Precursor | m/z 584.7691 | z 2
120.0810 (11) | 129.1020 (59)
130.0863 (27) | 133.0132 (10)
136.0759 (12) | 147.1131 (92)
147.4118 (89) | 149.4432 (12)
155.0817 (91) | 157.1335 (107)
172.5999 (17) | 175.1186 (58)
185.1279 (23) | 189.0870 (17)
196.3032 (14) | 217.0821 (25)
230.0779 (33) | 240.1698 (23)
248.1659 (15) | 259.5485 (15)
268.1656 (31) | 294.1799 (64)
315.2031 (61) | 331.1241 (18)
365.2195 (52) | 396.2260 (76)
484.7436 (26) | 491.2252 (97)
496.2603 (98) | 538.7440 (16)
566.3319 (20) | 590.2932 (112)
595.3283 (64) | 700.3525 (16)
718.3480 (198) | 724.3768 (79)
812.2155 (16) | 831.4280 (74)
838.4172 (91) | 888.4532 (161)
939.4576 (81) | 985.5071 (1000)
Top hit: GGDTNEVMAFK
Estimated confidence: confident
Mass error: +0.5 ppm
Bond coverage: 8 of 10
Measured neutral mass: 1167.524 Da
Identified fragments:
F immonium: 120.08
y1-H2O: 129.10
y1-NH3: 130.09
y1: 147.11
b3: 230.08
y2: 294.18
b4: 331.12
y3: 365.22
y4: 496.26
y5: 595.33
y6: 724.38
y7: 838.42
y8: 939.46

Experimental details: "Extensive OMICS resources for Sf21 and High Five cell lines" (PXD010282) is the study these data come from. The study's record names Spodoptera frugiperda and Trichoplusia ni. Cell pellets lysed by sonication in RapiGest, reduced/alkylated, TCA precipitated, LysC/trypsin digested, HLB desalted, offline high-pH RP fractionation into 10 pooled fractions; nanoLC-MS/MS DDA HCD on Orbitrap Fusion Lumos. Conditions of this sample: strain: High Five; material: cells; extract: tryptic peptides, high pH reversed-phase prefractionated; method: MaxQuant Andromeda peak list, HCD FTMS. The proteins were cleaved with trypsin. Processing: isotope clusters collapsed and converted to charge 1; other peaks left as measured.